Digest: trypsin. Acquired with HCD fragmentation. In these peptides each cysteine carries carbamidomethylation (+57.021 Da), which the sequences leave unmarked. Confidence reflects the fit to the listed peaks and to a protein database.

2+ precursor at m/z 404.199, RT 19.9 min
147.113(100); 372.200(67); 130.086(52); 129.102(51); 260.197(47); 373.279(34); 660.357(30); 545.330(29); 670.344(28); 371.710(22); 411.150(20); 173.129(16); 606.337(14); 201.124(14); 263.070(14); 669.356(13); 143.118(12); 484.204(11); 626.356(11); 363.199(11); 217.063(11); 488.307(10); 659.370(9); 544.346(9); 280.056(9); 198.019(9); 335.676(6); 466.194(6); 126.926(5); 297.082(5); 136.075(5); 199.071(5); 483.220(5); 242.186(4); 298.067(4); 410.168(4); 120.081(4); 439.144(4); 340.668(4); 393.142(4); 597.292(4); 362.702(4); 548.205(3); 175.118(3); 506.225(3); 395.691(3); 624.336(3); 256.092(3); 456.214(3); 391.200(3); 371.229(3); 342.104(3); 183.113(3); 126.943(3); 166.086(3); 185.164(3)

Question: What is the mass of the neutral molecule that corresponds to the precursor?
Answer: Multiplying (m/z − 1.00728) by 2 gives a neutral mass of 806.383 Da.

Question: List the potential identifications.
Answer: M[+15.9949]DGN[+0.9840]LLK, firm

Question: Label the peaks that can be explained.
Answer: 129.10 -> y1-H2O; 130.09 -> y1-NH3; 147.11 -> y1; 199.07 -> b2-CH4SO; 242.19 -> y2-H2O; 256.09 -> b3-CH4SO; 260.20 -> y2; 263.07 -> b2; 372.20 -> p-CH4SO²⁺; 373.28 -> y3; 395.69 -> p-NH3²⁺; 484.20 -> b5-CH4SO; 488.31 -> y4; 545.33 -> y5; 548.21 -> b5; 597.29 -> b6-CH4SO; 660.36 -> y6